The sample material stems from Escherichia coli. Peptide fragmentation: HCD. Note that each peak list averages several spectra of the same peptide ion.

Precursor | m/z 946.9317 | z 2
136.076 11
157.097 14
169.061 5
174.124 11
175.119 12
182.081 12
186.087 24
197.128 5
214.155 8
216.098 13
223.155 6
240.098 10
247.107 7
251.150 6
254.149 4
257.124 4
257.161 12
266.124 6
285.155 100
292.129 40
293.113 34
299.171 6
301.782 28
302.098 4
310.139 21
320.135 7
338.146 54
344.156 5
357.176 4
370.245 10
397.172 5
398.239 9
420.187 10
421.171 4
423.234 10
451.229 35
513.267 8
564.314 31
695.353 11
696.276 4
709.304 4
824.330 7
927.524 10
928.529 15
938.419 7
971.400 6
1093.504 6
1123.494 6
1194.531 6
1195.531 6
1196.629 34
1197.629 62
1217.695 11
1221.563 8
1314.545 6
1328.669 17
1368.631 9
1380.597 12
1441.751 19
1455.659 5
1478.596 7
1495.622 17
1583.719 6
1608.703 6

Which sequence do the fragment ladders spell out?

The precursor ion at m/z 946.9317 carries charge 2+, so its neutral mass is 1891.849 Da.

y ions, from the C-terminus, starting at water plus a proton (19.018):
y1 182.081: +163.063 = Y
y2 310.139: +128.058 = Q
y ion 1123.494: +813.355 = a gap, not read here
y ion 1194.531: +71.037 = A
y ion 1380.597: +186.066 = possibly W, or A + D, or E + G (order not shown)
y ion 1495.622: +115.025 = D
y ion 1608.703: +113.081 = L/I
From the end of the y ladder to the whole peptide (MH+): 284.15 = possibly Q + R (order not shown)

For the b series, read from the N-terminus and start from a proton (1.007):
b ion 157.097: +156.090 = possibly R, or G + V (order not shown)
b ion 285.155: +128.058 = Q
b ion 398.239: +113.084 = L/I
b ion 513.267: +115.028 = D
b ion 1093.504: +580.237 = a gap, not read here
b ion 1221.563: +128.059 = Q
b ion 1368.631: +147.068 = F
b ion 1455.659: +87.028 = S
b ion 1583.719: +128.060 = Q
Gap between the last b ion and the whole peptide (MH+, less water): 291.13 = possibly Q + Y (order not shown)

Given the precursor mass, the b ion at 1093.504 and the y ion at 1123.494 break bonds that are 323.13 apart: possibly H + W (order not shown)

Together the steps give <156.090>QLD<186.066>A<323.13>QFSQQY, with each open stretch written as its mass. Each L may be isoleucine.

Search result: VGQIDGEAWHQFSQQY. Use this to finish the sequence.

156.090 = VG (calculated 156.090)
186.066 = GE (calculated 186.064)
323.13 = WH (calculated 323.138)
Its calculated mass is 1891.849 Da, and the precursor gives 1891.849.

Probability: 0.99
Ions assigned: y1 at 182.081 | y2 at 310.139 | y8 at 1123.494 | y9 at 1194.531 | y11 at 1380.597 | y12 at 1495.622 | y13 at 1608.703 | b2 at 157.097 | b3 at 285.155 | b4 at 398.239 | b5 at 513.267 | b10 at 1093.504 | b11 at 1221.563 | b12 at 1368.631 | b13 at 1455.659 | b14 at 1583.719 | y2-H2O at 292.129 | y2-NH3 at 293.113 | y3-H2O at 420.187 | y3-NH3 at 421.171 | y12-NH3 at 1478.596 | a3 at 257.161 | a4 at 370.245 | prec-NH3 2+ at 938.419 | int GQI at 299.171 | int DGE at 302.098 | int SQQ at 344.156 | int QID at 357.176 | imm. Y at 136.076 | y9 isotope at 1195.531